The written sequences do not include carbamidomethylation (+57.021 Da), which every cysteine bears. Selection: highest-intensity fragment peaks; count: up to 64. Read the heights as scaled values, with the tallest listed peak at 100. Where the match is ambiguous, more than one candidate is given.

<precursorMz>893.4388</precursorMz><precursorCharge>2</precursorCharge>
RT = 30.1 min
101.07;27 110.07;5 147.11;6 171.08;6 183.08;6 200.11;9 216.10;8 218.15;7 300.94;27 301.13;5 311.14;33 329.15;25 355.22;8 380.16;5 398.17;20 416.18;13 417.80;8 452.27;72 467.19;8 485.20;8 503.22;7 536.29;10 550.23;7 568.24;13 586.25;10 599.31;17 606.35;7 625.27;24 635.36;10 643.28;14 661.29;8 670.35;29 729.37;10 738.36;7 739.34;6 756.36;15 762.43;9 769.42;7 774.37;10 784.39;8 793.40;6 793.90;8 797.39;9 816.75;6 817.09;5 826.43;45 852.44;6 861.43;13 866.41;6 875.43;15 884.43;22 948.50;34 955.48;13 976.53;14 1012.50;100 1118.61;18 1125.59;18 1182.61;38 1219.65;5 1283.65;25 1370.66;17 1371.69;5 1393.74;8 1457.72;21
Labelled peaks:
m/z 147.11: y1
m/z 218.15: y2
m/z 355.22: y3
m/z 452.27: y4
m/z 599.31: y5
m/z 670.35: y6
m/z 769.42: y7
m/z 826.43: y8
m/z 955.48: y9
m/z 1012.50: y10
m/z 1125.59: y11
m/z 1182.61: y12
m/z 1283.65: y13
m/z 1457.72: y15
m/z 729.37: y15 2+
m/z 793.40: y16 2+
m/z 329.15: b3
m/z 416.18: b4
m/z 503.22: b5
m/z 661.29: b7
m/z 774.37: b8
m/z 606.35: y6-CH4SO
m/z 762.43: y8-CH4SO
m/z 948.50: y10-CH4SO
m/z 1118.61: y12-CH4SO
m/z 1219.65: y13-CH4SO
m/z 784.39: y16-H2O 2+
m/z 183.08: b2-H2O
m/z 311.14: b3-H2O
m/z 398.17: b4-H2O
m/z 485.20: b5-H2O
m/z 586.25: b6-H2O
m/z 643.28: b7-H2O
m/z 756.36: b8-H2O
m/z 861.43: precursor-CH4SO 2+
m/z 884.43: precursor-H2O 2+
m/z 200.11: int(AQ)
m/z 216.10: int(QS)
m/z 101.07: imm Q
m/z 110.07: imm H
m/z 793.90: y16 2+ 13C
Suggested sequence: EAQSSTGIGEGVAM[Oxidation]PHAK [99%]
Monoisotopic mass: 1784.8363 Da
Error: +15.0 ppm
Precursor neutral mass: 1784.863 Da
Order taken from the database: E1-A2

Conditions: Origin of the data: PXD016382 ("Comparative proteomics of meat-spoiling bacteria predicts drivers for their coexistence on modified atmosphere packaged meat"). Recorded for this sample: material: bacterial cells; medium: meat simulation medium; time: exponential growth phase. Protein digestion was performed with trypsin. The instrument was Q Exactive HF-X, and the fragmentation method was HCD.